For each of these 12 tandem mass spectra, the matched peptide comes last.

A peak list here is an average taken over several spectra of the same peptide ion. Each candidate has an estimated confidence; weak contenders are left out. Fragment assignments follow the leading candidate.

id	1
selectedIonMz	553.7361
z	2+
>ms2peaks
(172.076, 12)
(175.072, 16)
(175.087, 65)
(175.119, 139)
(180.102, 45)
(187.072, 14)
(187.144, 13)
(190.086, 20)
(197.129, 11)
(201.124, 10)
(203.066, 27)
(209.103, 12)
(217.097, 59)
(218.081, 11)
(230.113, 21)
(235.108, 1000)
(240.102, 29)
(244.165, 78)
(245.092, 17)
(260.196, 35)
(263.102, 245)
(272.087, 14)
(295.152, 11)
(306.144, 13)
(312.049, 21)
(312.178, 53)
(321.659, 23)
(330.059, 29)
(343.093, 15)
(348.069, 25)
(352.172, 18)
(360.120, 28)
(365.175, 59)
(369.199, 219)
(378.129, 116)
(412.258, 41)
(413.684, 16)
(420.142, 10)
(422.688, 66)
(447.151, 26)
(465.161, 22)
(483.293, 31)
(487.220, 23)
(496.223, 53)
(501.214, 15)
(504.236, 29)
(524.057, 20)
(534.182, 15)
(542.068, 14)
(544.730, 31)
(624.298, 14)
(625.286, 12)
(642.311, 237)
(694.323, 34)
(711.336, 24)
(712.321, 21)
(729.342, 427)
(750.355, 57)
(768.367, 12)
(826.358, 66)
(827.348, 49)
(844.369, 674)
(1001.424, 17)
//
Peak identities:
- 175.119: y1
- 312.178: y2
- 369.199: y3
- 642.311: y5
- 321.659: y5(2+)
- 729.342: y6
- 365.175: y6(2+)
- 844.369: y7
- 422.688: y7(2+)
- 496.223: y8(2+)
- 263.102: b2
- 378.129: b3
- 465.161: b4
- 295.152: y2-NH3
- 352.172: y3-NH3
- 624.298: y5-H2O
- 625.286: y5-NH3
- 711.336: y6-H2O
- 712.321: y6-NH3
- 826.358: y7-H2O
- 827.348: y7-NH3
- 413.684: y7-H2O(2+)
- 487.220: y8-H2O(2+)
- 245.092: b2-H2O
- 360.120: b3-H2O
- 447.151: b4-H2O
- 534.182: b5-H2O
- 235.108: a2
- 544.730: parent-H2O(2+)
- 175.072: internal SS
- 203.066: internal DS
Best hit: DFDSSWGHR, very strong
Monoisotopic mass: 1105.4577 Da; Bonds covered: 7 of 8

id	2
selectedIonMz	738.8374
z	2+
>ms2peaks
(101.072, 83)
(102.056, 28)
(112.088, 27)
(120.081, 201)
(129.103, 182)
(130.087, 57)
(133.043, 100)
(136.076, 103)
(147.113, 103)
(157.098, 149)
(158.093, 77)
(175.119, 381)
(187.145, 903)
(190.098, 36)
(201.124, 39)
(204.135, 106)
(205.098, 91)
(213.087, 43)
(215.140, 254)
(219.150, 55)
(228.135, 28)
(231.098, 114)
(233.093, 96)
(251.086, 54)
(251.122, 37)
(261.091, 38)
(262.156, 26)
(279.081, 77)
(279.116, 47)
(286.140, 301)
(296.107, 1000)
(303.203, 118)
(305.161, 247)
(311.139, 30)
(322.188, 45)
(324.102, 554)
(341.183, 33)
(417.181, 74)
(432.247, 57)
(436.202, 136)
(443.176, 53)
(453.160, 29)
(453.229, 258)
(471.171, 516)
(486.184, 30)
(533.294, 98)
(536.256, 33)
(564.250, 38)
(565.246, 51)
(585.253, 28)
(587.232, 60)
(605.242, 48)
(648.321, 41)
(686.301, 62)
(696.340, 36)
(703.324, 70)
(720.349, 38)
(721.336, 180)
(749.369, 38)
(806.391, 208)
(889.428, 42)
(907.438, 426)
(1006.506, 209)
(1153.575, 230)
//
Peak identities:
- 147.113: y1
- 204.135: y2
- 303.203: y3
- 432.247: y4
- 533.294: y5
- 648.321: y6
- 749.369: y7
- 806.391: y8
- 907.438: y9
- 1006.506: y10
- 1153.575: y11
- 324.102: b2
- 471.171: b3
- 129.103: y1-H2O
- 130.087: y1-NH3
- 889.428: y9-H2O
- 453.160: b3-H2O
- 133.043: a1
- 296.107: a2
- 443.176: a3
- 157.098: internal VG
- 201.124: internal VT
- 213.087: internal TE-H2O
- 231.098: internal TE
- 286.140: internal EVG
- 311.139: internal YF
- 102.056: immonium E
- 120.081: immonium F
- 136.076: immonium Y
Best hit: C(+57.02)YFVTGTDTEVGK, very strong
Monoisotopic mass: 1475.6602 Da; Bonds covered: 11 of 12

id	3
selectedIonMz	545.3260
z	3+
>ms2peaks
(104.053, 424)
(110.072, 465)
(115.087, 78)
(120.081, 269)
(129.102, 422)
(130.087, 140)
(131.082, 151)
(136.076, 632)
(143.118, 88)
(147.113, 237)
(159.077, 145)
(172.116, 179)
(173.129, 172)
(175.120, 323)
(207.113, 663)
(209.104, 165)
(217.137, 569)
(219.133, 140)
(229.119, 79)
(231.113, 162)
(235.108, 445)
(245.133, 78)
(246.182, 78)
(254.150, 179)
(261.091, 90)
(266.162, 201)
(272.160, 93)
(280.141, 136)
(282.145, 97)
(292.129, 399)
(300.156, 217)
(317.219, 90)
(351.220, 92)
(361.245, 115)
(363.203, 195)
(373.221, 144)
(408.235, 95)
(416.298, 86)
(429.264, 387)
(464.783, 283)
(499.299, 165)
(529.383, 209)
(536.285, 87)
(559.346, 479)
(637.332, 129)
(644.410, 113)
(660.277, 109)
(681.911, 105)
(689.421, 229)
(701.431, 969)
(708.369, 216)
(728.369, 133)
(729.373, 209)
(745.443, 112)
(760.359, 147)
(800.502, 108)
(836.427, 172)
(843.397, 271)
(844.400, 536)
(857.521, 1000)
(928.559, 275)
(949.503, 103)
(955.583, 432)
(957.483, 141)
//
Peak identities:
- 147.113: y1
- 361.245: y3
- 559.346: y5
- 745.443: y7
- 955.583: y9
- 681.911: y13(2+)
- 159.077: b2
- 272.160: b3
- 129.102: y1-H2O
- 130.087: y1-NH3
- 254.150: b3-H2O
- 131.082: a2
- 110.072: immonium H
Best hit: ASLAAHKPLSVPTTLK, strong
Monoisotopic mass: 1632.9563 Da; Bonds covered: 7 of 15

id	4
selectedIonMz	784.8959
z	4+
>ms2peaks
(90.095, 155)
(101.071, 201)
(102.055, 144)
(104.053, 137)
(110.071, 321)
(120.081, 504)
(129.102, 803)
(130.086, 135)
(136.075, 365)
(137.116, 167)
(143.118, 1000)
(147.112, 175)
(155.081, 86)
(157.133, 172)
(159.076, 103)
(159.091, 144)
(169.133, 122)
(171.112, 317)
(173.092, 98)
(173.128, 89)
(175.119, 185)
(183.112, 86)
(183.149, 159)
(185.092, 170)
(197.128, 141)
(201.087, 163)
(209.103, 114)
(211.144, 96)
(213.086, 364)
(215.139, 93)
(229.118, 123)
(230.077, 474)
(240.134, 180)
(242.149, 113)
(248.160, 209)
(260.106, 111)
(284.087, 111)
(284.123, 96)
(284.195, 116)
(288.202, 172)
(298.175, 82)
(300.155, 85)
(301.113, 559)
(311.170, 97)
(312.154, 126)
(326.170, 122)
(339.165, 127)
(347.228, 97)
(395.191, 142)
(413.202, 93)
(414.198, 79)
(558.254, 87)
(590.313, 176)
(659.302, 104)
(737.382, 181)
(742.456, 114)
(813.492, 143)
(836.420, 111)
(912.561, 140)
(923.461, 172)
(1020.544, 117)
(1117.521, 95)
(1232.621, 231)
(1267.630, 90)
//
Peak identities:
- 147.112: y1
- 248.160: y2
- 347.228: y3
- 590.313: y6
- 737.382: y7
- 923.461: y8
- 1267.630: y11
- 171.112: b2
- 129.102: y1-H2O
- 130.086: y1-NH3
- 143.118: a2
- 300.155: internal DAI
- 301.113: internal NDA
- 414.198: internal NDAI
- 101.071: immonium Q
- 102.055: immonium E
- 104.053: immonium M
- 120.081: immonium F
- 159.091: immonium W
Best hit: AVNDAIAEMQKDGTLQALSEKWFGADVTK, strong
Monoisotopic mass: 3135.5547 Da; Bonds covered: 8 of 28

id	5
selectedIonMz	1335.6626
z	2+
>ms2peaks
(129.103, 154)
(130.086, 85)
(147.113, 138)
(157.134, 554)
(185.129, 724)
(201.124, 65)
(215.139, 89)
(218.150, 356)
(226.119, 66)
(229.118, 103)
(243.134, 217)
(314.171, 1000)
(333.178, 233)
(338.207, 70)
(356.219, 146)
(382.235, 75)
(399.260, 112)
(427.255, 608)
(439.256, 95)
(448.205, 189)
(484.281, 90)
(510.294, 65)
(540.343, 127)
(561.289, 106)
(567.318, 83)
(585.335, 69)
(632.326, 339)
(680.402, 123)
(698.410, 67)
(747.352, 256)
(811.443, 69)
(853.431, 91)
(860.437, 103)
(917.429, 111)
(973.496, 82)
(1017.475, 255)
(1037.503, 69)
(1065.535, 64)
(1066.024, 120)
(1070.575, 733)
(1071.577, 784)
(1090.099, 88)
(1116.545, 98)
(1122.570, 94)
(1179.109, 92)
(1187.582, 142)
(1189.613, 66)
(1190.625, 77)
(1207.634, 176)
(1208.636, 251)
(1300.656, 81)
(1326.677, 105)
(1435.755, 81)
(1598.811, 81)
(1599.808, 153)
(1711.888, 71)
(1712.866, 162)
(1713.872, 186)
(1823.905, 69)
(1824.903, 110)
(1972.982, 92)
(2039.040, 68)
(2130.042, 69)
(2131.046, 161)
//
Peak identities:
- 147.113: y1
- 1017.475: y9
- 1116.545: y10
- 1187.582: y11
- 1300.656: y12
- 229.118: b2
- 129.103: y1-H2O
- 130.086: y1-NH3
- 201.124: a2
Best hit: DLLC(+57.02)DPQTSGGLLLAVTPEAEDEVK, strong
Monoisotopic mass: 2669.3106 Da; Bonds covered: 6 of 24

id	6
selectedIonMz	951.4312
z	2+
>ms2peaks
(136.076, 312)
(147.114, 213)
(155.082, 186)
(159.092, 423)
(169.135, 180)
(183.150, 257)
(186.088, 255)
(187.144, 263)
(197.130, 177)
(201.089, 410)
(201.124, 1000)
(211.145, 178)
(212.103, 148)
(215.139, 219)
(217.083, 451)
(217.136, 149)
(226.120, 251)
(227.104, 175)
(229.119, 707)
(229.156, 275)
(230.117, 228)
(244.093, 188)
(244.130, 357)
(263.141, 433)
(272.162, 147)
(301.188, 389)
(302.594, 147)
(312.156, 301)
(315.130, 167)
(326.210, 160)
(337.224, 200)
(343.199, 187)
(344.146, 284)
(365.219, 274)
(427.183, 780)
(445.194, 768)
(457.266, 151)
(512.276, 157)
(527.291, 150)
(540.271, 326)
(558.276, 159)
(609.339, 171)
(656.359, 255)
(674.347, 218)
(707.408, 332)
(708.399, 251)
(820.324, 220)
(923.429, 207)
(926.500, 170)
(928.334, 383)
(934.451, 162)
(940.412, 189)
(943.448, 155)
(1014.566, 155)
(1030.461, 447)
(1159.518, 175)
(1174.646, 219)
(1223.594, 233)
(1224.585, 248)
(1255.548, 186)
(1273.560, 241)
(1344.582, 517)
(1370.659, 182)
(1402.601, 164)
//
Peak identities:
- 820.324: y6
- 1030.461: y8
- 1159.518: y9
- 1273.560: y10
- 1344.582: y11
- 229.119: b2
- 344.146: b3
- 445.194: b4
- 558.276: b5
- 201.089: y2-H2O
- 1255.548: y10-H2O
- 427.183: b4-H2O
- 540.271: b5-H2O
- 201.124: a2
- 315.130: internal ANE
- 136.076: immonium Y
- 159.092: immonium W
Best hit: DLDTIANEPLHYDWEA, very strong
Monoisotopic mass: 1900.8479 Da; Bonds covered: 8 of 15

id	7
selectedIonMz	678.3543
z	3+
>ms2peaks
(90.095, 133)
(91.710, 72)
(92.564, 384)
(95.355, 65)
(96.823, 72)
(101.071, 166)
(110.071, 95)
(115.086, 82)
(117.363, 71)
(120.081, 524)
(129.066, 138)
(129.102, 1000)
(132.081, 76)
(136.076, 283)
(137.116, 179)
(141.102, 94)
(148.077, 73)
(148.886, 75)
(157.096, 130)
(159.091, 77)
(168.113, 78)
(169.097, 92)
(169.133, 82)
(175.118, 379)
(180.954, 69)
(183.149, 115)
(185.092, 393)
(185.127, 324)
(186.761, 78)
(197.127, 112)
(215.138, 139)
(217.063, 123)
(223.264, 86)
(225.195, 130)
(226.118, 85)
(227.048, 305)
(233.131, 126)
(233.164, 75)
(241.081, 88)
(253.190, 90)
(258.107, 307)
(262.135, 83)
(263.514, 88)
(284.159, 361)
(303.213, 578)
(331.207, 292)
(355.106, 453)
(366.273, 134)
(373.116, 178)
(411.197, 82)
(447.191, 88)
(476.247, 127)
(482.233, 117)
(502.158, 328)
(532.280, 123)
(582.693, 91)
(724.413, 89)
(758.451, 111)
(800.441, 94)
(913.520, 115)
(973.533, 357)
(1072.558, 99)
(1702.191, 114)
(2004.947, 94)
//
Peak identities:
- 175.118: y1
- 303.213: y2
- 532.280: y4
- 758.451: y6
- 973.533: y9
- 373.116: b3
- 502.158: b4
- 227.048: b2-H2O
- 355.106: b3-H2O
- 217.063: a2
- 101.071: immonium Q
- 120.081: immonium F
Best hit: C(+39.99)TQELLFGKGSALINDKR, strong
Monoisotopic mass: 2032.0412 Da; Bonds covered: 7 of 17

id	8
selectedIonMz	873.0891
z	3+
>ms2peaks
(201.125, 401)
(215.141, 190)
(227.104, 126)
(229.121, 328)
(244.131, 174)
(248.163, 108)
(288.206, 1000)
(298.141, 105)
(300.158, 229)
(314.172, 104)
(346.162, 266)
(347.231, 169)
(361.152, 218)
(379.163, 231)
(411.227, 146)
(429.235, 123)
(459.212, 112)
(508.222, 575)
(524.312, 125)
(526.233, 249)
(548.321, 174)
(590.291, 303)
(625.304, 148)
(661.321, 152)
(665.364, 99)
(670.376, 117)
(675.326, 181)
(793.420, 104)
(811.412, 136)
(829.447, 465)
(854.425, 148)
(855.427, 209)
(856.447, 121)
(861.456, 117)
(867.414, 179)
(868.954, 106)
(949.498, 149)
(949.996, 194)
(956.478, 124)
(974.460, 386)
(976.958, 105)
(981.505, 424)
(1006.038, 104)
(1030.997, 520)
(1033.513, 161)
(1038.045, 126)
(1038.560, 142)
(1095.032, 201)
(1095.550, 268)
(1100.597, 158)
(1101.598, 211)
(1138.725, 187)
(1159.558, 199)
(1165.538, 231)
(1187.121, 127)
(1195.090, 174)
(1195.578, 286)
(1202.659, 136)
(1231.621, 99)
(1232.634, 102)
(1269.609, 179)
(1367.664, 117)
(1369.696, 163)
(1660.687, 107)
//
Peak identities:
- 288.206: y2
- 665.364: y5
- 793.420: y6
- 956.478: y7
- 1231.621: y9
- 974.460: y15(2+)
- 1030.997: y16(2+)
- 1095.032: y17(2+)
- 1159.558: y18(2+)
- 1195.090: y19(2+)
- 229.121: b2
- 300.158: b3
- 670.376: b6
- 976.958: b16(2+)
- 1165.538: b19(2+)
- 854.425: b8-NH3
- 201.125: a2
- 867.414: parent-NH3(3+)
- 314.172: internal LAE
- 1095.550: y17(2+)+i
- 1195.578: y19(2+)+i
- 1232.634: y9+i
Best hit: DLAEKLSNERDDFQYQYVDIR, very strong
Monoisotopic mass: 2616.2456 Da; Bonds covered: 10 of 20

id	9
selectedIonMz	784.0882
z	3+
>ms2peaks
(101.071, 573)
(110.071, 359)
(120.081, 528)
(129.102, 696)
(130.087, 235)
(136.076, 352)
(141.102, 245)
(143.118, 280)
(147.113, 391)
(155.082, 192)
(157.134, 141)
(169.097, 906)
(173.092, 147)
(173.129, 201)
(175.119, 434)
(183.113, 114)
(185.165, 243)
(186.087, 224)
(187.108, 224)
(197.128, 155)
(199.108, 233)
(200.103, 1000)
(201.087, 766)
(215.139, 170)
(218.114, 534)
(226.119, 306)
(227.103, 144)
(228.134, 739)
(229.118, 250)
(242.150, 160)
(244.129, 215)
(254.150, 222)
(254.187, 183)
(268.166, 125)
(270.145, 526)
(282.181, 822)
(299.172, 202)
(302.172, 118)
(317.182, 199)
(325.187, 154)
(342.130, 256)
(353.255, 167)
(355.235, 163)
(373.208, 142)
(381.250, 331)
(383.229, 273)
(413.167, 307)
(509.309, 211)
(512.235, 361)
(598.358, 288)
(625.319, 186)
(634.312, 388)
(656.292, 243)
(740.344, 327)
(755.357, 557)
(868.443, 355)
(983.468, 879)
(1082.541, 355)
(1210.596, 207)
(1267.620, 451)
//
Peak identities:
- 218.114: y2
- 317.182: y3
- 598.358: y6
- 244.129: b2
- 656.292: b6
- 755.357: b7
- 868.443: b8
- 983.468: b9
- 1082.541: b10
- 1210.596: b11
- 1267.620: b12
- 634.312: b12(2+)
- 200.103: y2-H2O
- 201.087: y2-NH3
- 299.172: y3-H2O
- 226.119: b2-H2O
- 227.103: b2-NH3
- 242.150: internal GIA
- 270.145: internal TPA
- 282.181: internal PAI
- 302.172: internal TVT
- 342.130: internal PED
- 373.208: internal ATVT
- 381.250: internal PAIV
- 383.229: internal TPAI
- 413.167: internal PEDA
- 509.309: internal PAIVQ
- 512.235: internal PEDAV
- 625.319: internal PEDAVL
- 101.071: immonium Q
Best hit: DKPEDAVLDVQGIATVTPAIVQA, very strong
Monoisotopic mass: 2349.2428 Da; Bonds covered: 11 of 22

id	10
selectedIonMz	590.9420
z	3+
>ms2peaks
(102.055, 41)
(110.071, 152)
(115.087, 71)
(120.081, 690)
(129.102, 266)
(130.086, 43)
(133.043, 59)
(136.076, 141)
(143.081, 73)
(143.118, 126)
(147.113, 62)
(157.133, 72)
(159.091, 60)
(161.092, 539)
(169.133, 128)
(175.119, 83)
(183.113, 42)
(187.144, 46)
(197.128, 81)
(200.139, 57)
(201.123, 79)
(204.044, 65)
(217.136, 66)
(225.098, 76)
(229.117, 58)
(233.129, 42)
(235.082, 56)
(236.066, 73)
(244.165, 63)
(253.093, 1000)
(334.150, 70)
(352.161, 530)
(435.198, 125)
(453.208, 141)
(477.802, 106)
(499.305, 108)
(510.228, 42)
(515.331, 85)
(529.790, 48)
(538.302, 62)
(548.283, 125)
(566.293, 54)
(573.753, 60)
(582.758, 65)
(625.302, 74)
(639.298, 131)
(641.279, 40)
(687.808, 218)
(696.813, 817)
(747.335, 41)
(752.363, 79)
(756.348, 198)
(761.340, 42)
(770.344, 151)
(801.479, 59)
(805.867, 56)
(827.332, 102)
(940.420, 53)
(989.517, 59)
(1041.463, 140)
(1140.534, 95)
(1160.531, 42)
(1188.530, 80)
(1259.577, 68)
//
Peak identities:
- 161.092: y2
- 253.093: b2
- 352.161: b3
- 453.208: b4
- 566.293: b5
- 752.363: b7
- 582.758: b11(2+)
- 639.298: b12(2+)
- 696.813: b13(2+)
- 770.344: b14(2+)
- 805.867: b15(2+)
- 143.081: y2-H2O
- 235.082: b2-H2O
- 334.150: b3-H2O
- 435.198: b4-H2O
- 548.283: b5-H2O
- 573.753: b11-H2O(2+)
- 1259.577: b12-H2O
- 687.808: b13-H2O(2+)
- 761.340: b14-H2O(2+)
- 225.098: a2
- 538.302: a5
- 183.113: internal VT-H2O
- 201.123: internal VT
- 229.117: internal LD
- 102.055: immonium E
- 110.071: immonium H
- 120.081: immonium F
Best hit: DHVTLGEMHSGLDFAAA, very strong
Monoisotopic mass: 1769.8043 Da; Bonds covered: 10 of 16

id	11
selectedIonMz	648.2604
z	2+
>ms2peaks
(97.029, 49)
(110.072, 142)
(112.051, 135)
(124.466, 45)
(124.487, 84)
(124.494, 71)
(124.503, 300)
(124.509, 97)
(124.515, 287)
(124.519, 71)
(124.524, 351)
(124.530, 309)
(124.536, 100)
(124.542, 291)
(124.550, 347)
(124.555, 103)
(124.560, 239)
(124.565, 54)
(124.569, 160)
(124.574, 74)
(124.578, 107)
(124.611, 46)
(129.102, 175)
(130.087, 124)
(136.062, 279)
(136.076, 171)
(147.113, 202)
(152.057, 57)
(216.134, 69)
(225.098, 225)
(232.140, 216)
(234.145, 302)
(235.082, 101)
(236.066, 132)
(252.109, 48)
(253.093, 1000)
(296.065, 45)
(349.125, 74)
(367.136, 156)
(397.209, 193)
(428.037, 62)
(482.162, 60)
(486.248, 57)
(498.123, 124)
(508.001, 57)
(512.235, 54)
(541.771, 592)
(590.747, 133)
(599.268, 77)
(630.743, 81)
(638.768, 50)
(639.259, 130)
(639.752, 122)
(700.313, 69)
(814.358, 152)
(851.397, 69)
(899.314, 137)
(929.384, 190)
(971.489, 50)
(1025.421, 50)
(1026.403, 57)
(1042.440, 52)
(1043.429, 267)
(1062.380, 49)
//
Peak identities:
- 147.113: y1
- 234.145: y2
- 397.209: y3
- 512.235: y4
- 599.268: y5
- 700.313: y6
- 814.358: y7
- 929.384: y8
- 1043.429: y9
- 590.747: y10(2+)
- 253.093: b2
- 367.136: b3
- 482.162: b4
- 899.314: b8
- 1062.380: b9
- 129.102: y1-H2O
- 130.087: y1-NH3
- 216.134: y2-H2O
- 1025.421: y9-H2O
- 1026.403: y9-NH3
- 235.082: b2-H2O
- 225.098: a2
- 639.259: parent-H2O(2+)
- 639.752: parent-NH3(2+)
- 252.109: internal HN
- 110.072: immonium H
- 136.076: immonium Y
Best hit: DHNN(+0.98)NTSDYSK, very strong
Monoisotopic mass: 1294.5062 Da; Bonds covered: 10 of 10

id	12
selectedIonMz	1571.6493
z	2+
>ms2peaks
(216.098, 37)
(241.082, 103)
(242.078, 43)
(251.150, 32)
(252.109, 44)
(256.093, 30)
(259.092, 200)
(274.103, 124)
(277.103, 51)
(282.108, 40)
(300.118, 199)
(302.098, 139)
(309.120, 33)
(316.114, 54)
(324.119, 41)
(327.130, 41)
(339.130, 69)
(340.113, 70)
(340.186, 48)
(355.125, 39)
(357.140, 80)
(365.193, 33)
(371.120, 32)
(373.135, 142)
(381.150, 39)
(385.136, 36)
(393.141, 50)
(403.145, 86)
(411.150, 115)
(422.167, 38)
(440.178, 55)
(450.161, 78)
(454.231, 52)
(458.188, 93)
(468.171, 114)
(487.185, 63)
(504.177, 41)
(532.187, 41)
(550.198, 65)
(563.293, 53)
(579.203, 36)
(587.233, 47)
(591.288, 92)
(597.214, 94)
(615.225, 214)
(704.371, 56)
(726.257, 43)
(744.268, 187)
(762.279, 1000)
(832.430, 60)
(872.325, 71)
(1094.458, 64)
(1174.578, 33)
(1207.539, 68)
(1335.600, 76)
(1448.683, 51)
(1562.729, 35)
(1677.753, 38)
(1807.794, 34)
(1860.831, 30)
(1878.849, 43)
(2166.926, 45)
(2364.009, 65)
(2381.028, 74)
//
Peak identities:
- 277.103: y2
- 550.198: y5
- 762.279: y7
- 302.098: b3
- 373.135: b4
- 504.177: b5
- 1094.458: b10
- 1207.539: b11
- 1335.600: b12
- 1448.683: b13
- 1562.729: b14
- 1677.753: b15
- 2381.028: b21
- 259.092: y2-H2O
- 532.187: y5-H2O
- 744.268: y7-H2O
- 872.325: y8-H2O
- 355.125: b4-H2O
- 2364.009: b21-NH3
- 274.103: a3
- 216.098: internal SQ
- 251.150: internal HL
- 252.109: internal NH
- 282.108: internal PDS-H2O
- 300.118: internal PDS
- 316.114: internal GEE
- 340.186: internal PIE
- 357.140: internal PDSG
- 365.193: internal NHL
- 381.150: internal ENH
- 403.145: internal SGEE
- 454.231: internal PIEN
- 591.288: internal PIENH
- 615.225: internal PDSGEE
- 704.371: internal PIENHL
Best hit: DGEAMPIENHLQLNDETEESQPDSGEEE, strong
Monoisotopic mass: 3141.2840 Da; Bonds covered: 12 of 27

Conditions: The sample was obtained from Escherichia coli. Fragmentation mode: HCD.